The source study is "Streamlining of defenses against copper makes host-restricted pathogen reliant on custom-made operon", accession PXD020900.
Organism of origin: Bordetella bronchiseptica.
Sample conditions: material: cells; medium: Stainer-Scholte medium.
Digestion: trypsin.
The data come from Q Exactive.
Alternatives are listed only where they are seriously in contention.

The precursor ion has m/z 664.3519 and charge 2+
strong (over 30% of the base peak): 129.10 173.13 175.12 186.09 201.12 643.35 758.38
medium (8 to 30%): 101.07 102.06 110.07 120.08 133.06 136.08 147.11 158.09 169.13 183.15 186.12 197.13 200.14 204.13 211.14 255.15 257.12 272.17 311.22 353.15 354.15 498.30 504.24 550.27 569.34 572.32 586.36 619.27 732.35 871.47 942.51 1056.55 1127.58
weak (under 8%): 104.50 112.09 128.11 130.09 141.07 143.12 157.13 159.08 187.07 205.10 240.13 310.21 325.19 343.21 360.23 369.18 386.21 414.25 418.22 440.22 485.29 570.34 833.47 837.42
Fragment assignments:
imm(R-NH3) 112.09
AS-H2O internal 141.07
y1-NH3 158.09
AS internal 159.08
a2 173.13
y1 175.12
AN internal 186.09
DA internal 187.07
b2 201.12
AAP internal 240.13
y2-NH3 255.15
ANA internal 257.12
y2 272.17
y3 343.21
b4-NH3 369.18
b4 386.21
y4 414.25
b5-NH3 440.22
y5 485.29
y6 572.32
y7 643.35
y8 758.38
y9 871.47
y10 942.51
b12 1056.55
y12 1127.58
Peptide call: TVANAIDASAAAPR
ID confidence: confident
PTMs: none | Species: Bordetella bronchiseptica | Measured neutral mass: 1326.689 Da | Order not shown by the fragments: T1-V2, A3-N4